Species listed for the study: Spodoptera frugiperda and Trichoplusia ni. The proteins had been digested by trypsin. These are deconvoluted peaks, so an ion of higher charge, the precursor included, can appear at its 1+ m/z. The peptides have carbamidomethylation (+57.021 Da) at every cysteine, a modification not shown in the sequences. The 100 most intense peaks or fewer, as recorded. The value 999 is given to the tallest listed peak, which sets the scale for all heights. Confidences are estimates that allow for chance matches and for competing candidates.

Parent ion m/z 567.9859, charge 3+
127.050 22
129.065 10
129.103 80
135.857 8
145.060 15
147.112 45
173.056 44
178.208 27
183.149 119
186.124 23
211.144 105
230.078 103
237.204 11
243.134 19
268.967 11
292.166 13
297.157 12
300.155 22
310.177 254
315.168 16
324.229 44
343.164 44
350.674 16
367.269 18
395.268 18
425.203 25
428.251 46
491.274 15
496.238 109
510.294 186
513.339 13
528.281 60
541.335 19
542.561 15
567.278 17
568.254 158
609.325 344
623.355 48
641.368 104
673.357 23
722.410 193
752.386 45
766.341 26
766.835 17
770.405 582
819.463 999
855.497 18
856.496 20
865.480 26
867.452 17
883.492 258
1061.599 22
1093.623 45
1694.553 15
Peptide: DGGLGKLEIPLLADYK, 99%
Modified residues: none
Chemical formula: C78H128N18O24
Matched intensity: 90%
Bond coverage: 13 of 15
Neutral mass: 1700.936 Da
Fragment assignments: 819.463 -> y7 | 770.405 -> b8 | 609.325 -> y5 | 883.492 -> b9 | 310.177 -> y2 | 722.410 -> y6 | 510.294 -> int PLLAD | 183.149 -> int IP-CO | 496.238 -> y4 | 211.144 -> int IP | 641.368 -> b7 | 230.078 -> b3 | 129.103 -> y1-H2O | 528.281 -> b6 | 623.355 -> b7-H2O | 428.251 -> int GKLE | 752.386 -> b8-H2O | 147.112 -> y1 | 1093.623 -> b11 | 173.056 -> b2 | 343.164 -> b4 | 324.229 -> int IPL | 865.480 -> b9-H2O | 425.203 -> y3 | 186.124 -> int GK | 673.357 -> int PLLADY | 300.155 -> int LAD | 1061.599 -> y9 | 243.134 -> int LE | 855.497 -> a9 | 395.268 -> int PLLA | 315.168 -> a4 | 145.060 -> a2 | 292.166 -> y2-H2O